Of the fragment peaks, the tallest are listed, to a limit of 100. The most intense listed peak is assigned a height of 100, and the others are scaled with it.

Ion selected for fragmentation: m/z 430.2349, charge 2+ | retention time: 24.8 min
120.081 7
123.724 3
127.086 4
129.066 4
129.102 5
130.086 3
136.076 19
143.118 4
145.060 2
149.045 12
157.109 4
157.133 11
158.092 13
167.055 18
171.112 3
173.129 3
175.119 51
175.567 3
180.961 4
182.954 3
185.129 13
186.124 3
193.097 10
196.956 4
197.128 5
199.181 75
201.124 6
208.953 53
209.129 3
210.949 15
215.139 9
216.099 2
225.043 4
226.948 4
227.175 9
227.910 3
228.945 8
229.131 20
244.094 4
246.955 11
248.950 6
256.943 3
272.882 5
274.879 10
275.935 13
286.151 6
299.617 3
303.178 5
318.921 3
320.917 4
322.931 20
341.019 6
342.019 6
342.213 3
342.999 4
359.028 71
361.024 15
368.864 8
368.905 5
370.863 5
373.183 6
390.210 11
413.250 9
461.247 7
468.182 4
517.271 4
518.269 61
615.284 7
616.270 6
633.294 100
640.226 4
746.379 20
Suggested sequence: LLDGASGAR
Est. probability: 99%
Calculated monoisotopic mass: 858.4559 Da
Mass error: -0.8 ppm
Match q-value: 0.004
Protein's organism: Salpingoeca rosetta
Neutral mass: 858.455 Da
Ion assignments: 129.066 internal-GA; 145.060 internal-SG; 157.109 y1-18; 158.092 y1-17; 175.119 y1; 199.181 a2; 216.099 internal-GAS; 227.175 b2; 229.131 y2-17; 244.094 internal-DGA; 286.151 y3-17; 303.178 y3; 373.183 y4-17; 390.210 y4; 461.247 y5; 518.269 y6; 615.284 y7-18; 616.270 y7-17; 633.294 y7; 746.379 y8

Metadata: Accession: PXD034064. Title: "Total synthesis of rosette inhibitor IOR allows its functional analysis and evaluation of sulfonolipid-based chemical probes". Enzyme: trypsin.